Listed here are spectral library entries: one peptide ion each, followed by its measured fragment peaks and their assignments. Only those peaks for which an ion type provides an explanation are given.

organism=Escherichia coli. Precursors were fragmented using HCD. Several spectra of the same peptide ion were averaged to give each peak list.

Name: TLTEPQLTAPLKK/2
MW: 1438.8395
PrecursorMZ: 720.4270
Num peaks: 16
101.071 188 imm Q
102.055 134 imm E
129.102 676 y1-H2O
130.087 241 y1-NH3
147.113 537 y1
187.144 999 a2
197.129 319 b2-H2O
215.139 715 b2
298.176 439 b3-H2O
316.187 199 b3
427.220 166 b4-H2O
485.346 281 y4
498.317 611 y9++
770.510 174 y7
995.625 735 y9
1225.715 207 y11
Posterior probability: 0.99

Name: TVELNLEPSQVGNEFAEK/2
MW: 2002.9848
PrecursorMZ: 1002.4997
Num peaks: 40
129.103 44 y1-H2O
147.113 33 y1
173.129 272 a2
183.113 26 b2-H2O
201.123 278 b2
216.098 24 int. SQ
229.118 42 int. VE
276.155 27 y2
312.155 54 b3-H2O
313.151 45 int. PSQ
330.166 317 b3
341.219 40 int. LNL
347.193 57 y3
412.219 44 int. PSQV
425.241 59 b4-H2O
443.251 77 b4
494.261 102 y4
539.284 63 b5-H2O
540.268 108 b5-NH3
557.293 83 b5
583.283 33 int. PSQVGN
603.296 29 y11++
623.302 45 y5
652.367 60 b6-H2O
653.354 54 b6-NH3
670.381 87 b6
737.351 33 y6
782.398 46 b7-NH3
794.368 227 y7
893.436 111 y8
1004.466 37 y9-NH3
1021.497 25 y9
1108.526 48 y10
1187.564 51 y11-H2O
1188.556 82 y11-NH3
1205.580 999 y11
1316.614 101 y12-H2O
1334.625 181 y12
1447.708 72 y13
1561.758 67 y14
Posterior probability: 0.99